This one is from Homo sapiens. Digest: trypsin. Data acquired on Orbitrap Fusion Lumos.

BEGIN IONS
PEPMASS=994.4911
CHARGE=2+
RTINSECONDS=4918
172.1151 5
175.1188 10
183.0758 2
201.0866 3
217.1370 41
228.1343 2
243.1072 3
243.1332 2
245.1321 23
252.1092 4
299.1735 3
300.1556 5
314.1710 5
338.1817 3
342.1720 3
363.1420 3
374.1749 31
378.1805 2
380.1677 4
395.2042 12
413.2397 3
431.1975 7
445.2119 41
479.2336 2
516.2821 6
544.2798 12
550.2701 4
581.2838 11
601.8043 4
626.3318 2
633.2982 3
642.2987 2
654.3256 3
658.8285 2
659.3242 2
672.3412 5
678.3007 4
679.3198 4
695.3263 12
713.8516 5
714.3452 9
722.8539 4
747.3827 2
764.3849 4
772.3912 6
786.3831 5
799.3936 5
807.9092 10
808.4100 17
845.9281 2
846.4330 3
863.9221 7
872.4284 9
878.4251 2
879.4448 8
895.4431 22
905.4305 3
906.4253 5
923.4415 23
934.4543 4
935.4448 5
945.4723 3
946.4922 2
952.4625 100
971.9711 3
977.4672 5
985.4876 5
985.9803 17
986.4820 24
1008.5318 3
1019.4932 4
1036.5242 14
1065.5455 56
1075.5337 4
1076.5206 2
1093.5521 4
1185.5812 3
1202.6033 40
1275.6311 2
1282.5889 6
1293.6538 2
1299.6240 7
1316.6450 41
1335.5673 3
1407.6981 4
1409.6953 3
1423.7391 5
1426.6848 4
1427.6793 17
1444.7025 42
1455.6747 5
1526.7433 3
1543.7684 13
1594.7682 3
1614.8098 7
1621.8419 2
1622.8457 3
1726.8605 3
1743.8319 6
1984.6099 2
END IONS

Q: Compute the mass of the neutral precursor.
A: Multiplying (m/z − 1.00728) by 2 gives a neutral mass of 1986.968 Da.

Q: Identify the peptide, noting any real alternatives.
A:
* MIEAVQNHIGSLNWGYR (firm)

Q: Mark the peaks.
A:
952.4625 y8
1065.5455 y9
1444.7025 y12
217.1370 a2
445.2119 b4
1316.6450 y11
1202.6033 y10
374.1749 b3
986.4820 prec-NH3 2+ isotope
923.4415 b8
245.1321 b2
895.4431 y7
808.4100 y6
1427.6793 y12-NH3
985.9803 prec-NH3 2+
1036.5242 b9
1543.7684 y13
695.3263 y5
544.2798 b5
395.2042 y3
581.2838 y4
807.9092 y14 2+
175.1188 y1
872.4284 y15 2+
714.3452 y12-NH3 2+
1614.8098 y14
1299.6240 y11-NH3
863.9221 y15-NH3 2+
516.2821 a5
772.3912 y13 2+
314.1710 int(IEA)
799.3936 y14-NH3 2+
300.1556 int(EAV)
672.3412 b6
713.8516 y12-H2O 2+
935.4448 y8-NH3
786.3831 b7
985.4876 prec-H2O 2+
252.1092 int(NH)
934.4543 y8-H2O
601.8043 y10 2+
1075.5337 b10-H2O
678.3007 y5-NH3
380.1677 int(QNH)
1426.6848 y12-H2O
1407.6981 b13
1093.5521 b10
1019.4932 b9-NH3
722.8539 y12 2+
654.3256 b6-H2O
1008.5318 a9
1526.7433 y13-NH3
413.2397 int(IEAV)
338.1817 y2
1185.5812 y10-NH3
905.4305 b8-H2O
299.1735 int(AVQ)
243.1072 int(QN)
201.0866 int(EA)
228.1343 int(VQ)
659.3242 y11 2+ isotope
378.1805 y3-NH3
1293.6538 b12
243.1332 int(IE)
479.2336 int(VQNH)
1076.5206 b10-NH3
658.8285 y11 2+
878.4251 y7-NH3
183.0758 int(EA-H2O)

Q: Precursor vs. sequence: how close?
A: We calculate m/z 994.4940, so the error is -2.9 ppm.

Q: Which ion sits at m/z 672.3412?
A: The identity of the m/z 672.3412 peak is b6: the first 6 residues (MIEAVQ), charge 1+.